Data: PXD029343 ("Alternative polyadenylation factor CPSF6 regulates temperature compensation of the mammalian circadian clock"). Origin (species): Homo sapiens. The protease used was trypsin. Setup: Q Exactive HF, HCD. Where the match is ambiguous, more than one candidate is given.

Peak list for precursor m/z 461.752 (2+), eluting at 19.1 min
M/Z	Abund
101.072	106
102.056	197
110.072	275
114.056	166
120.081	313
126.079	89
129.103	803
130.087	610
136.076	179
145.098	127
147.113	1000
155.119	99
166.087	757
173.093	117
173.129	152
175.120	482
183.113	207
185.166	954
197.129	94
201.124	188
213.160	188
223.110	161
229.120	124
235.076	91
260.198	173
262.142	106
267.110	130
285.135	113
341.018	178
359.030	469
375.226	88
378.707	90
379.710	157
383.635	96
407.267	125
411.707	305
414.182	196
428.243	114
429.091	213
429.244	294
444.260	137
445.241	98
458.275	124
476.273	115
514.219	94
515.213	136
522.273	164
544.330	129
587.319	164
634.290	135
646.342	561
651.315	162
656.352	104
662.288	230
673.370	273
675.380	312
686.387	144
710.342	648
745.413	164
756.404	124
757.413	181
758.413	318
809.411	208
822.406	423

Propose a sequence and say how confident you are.
  IVSM(+15.99)TLDK | 0.99

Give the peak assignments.
147.113 y1 +K, 262.142 y2 +D, 375.226 y3 +L, 476.273 y4 +T, 710.342 y6 +SM(+15.99), 809.411 y7 +V, 213.160 b2 +IV, 129.103 y1-H2O, 130.087 y1-NH3, 646.342 y6-CH4SO, 745.413 y7-CH4SO, 185.166 a2

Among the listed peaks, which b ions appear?
b2.